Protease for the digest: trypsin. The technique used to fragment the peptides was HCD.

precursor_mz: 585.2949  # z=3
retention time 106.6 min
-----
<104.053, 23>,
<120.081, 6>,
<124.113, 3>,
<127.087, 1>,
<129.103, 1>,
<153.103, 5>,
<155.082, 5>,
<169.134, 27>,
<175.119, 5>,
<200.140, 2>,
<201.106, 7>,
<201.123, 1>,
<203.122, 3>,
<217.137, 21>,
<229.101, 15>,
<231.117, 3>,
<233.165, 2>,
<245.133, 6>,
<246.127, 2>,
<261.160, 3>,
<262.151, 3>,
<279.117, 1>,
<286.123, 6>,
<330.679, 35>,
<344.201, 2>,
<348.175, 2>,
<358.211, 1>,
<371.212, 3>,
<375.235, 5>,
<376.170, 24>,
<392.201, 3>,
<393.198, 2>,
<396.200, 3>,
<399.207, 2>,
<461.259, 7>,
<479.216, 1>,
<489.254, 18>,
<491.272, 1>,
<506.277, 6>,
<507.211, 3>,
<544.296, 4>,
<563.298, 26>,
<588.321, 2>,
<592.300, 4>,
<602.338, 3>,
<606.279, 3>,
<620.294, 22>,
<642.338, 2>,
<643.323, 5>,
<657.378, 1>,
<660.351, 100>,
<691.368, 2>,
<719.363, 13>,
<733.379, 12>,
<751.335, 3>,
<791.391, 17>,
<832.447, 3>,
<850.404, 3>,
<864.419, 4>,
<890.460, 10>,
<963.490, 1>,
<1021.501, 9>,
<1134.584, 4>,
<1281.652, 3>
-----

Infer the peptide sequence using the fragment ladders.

The 3+ precursor at m/z 585.2949 corresponds to a neutral mass of 1752.863 Da.

y series, read from the C-terminus, beginning at water plus a proton (19.018):
y1 175.119: +156.101 = R
y2 262.151: +87.032 = S
y3 375.235: +113.084 = L/I
y4 506.277: +131.042 = M
y5 563.298: +57.021 = G
y6 660.351: +97.053 = P
y7 791.391: +131.040 = M
y8 890.460: +99.069 = V
y9 1021.501: +131.041 = M
y10 1134.584: +113.083 = L/I
y11 1281.652: +147.068 = F
Gap from the last y ion to MH+: 472.22 = a gap of unknown composition

The b series is read from the N-terminus and starts from a proton (1.007):
b2 245.133: +244.126 = perhaps F + P, or L/I + M (order unknown)
b 620.294: +375.161 = a gap of unknown composition
b 733.379: +113.085 = L/I
b 864.419: +131.040 = M
b 963.490: +99.071 = V

From b 245.133, y 1281.652 and the neutral mass: 228.09 = perhaps D + L/I, or E + V, or M + P, or N + N (order unknown)

Combined: [gap 244.126][gap 228.09]FLMVMPGMLSR. These steps give only the mass of each gap. Leu and Ile weigh the same, so both are written L.

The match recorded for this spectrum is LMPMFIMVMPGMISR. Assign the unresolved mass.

The gap of 244.126 is LM, calculated 244.125.
The gap of 228.09 is PM, calculated 228.093.
Whole peptide: calculated 1752.862 Da, measured 1752.863.

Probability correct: 99%
Peaks accounted for: [(660.351, "y6"), (330.679, "y6 2+"), (563.298, "y5"), (376.170, "internal PMF"), (104.053, "immonium M"), (620.294, "b5"), (217.137, "a2"), (489.254, "y4-NH3"), (791.391, "y7"), (229.101, "internal MP"), (719.363, "internal PMFIMV"), (733.379, "b6"), (890.460, "y8"), (1021.501, "y9"), (201.106, "internal MP-CO"), (506.277, "y4"), (120.081, "immonium F"), (286.123, "internal MPG"), (245.133, "b2"), (155.082, "internal PG"), (175.119, "y1"), (375.235, "y3"), (643.323, "y6-NH3"), (864.419, "b7"), (1134.584, "y10"), (592.300, "a5"), (507.211, "internal MPMF"), (392.201, "internal MFI"), (396.200, "y7 2+"), (203.122, "internal MV-CO"), (1281.652, "y11"), (262.151, "y2"), (261.160, "internal FI"), (231.117, "internal MV"), (233.165, "internal FI-CO"), (642.338, "y6-H2O"), (344.201, "internal IMV"), (399.207, "internal PGMI"), (491.272, "internal FIMV"), (201.123, "internal IS"), (963.490, "b8"), (358.211, "y3-NH3"), (127.087, "internal PG-CO"), (279.117, "internal MF")]